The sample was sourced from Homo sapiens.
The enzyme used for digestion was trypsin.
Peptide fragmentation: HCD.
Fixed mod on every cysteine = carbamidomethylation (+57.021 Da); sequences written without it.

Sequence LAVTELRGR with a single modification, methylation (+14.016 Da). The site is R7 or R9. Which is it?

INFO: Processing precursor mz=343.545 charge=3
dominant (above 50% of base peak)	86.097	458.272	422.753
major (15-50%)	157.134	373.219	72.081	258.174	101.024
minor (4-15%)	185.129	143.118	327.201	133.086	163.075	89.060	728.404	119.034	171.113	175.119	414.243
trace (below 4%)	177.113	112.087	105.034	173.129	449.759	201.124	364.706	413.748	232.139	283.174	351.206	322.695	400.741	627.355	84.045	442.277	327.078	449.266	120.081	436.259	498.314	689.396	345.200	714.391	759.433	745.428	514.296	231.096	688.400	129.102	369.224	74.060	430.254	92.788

There is a fit between y1+ at 175.119 and y2+ at 232.139 and R7, and none between y1+ at 175.119 and y2+ at 232.139 and R9. The modification sits at R7, so the peptide is LAVTELR(me)GR.

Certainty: 99%
Peaks accounted for: 86.097 -> immonium L/I | 458.272 -> y8++ | 422.753 -> y7++ | 157.134 -> a2+ | 373.219 -> y6++ | 72.081 -> immonium V | 258.174 -> y4++ | 185.129 -> b2+ | 143.118 -> int(AV-CO) | 728.404 -> y6-NH3+ | 171.113 -> int(AV) | 175.119 -> y1+ | 414.243 -> y7-NH3++ | 112.087 -> immonium R-NH3 | 173.129 -> int(VT-CO) | 449.759 -> y8-NH3++ | 201.124 -> int(VT) | 364.706 -> y6-NH3++ | 413.748 -> y7-H2O++ | 232.139 -> y2+ | 322.695 -> y5++ | 627.355 -> y5-NH3+ | 84.045 -> immonium E-H2O | 449.266 -> y8-H2O++ | 498.314 -> y4-NH3+ | 745.428 -> y6+ | 514.296 -> int(TELR(me)) | 231.096 -> int(TE) | 74.060 -> immonium T